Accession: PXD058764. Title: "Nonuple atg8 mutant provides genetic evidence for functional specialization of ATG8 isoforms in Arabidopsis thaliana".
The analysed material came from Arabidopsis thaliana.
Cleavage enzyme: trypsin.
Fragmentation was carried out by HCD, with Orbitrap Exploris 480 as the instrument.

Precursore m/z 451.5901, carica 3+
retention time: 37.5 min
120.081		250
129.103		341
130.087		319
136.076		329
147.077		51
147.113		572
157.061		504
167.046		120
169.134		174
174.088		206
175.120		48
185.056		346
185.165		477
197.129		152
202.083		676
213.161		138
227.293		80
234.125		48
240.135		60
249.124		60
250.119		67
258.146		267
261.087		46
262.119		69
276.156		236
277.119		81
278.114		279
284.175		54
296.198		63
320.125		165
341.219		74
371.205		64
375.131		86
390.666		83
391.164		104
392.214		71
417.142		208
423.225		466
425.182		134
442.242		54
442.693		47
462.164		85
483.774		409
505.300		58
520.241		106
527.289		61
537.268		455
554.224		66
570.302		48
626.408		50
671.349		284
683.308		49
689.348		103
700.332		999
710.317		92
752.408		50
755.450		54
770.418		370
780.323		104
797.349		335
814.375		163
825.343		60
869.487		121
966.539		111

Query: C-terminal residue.
The residue is lysine (K).

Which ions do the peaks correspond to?
147.113	y1+
284.175	y2+
371.205	y3+
442.242	y4+
570.302	y5+
671.349	y6+
770.418	y7+
869.487	y8+
966.539	y9+
483.774	y9++
527.289	y10++
213.161	b2+
129.103	y1-H2O+
130.087	y1-NH3+
752.408	y7-H2O+
185.165	a2+
296.198	internal PVV

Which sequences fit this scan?
1. VLSSPVVTQASHK | very strong

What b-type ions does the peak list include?
b2.

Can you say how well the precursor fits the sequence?
The calculated m/z is 451.5893, so the error is +1.9 ppm.

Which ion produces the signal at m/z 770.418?
m/z 770.418 is labelled y7+, which refers to the last 7 residues (VTQASHK), charge 1+.

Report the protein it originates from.
Protein ESSENTIAL FOR POTEXVIRUS ACCUMULATION 1 (EXA1, Q9FMM3), residues 1550 to 1562; the same sequence is also encoded elsewhere (other genes: 4).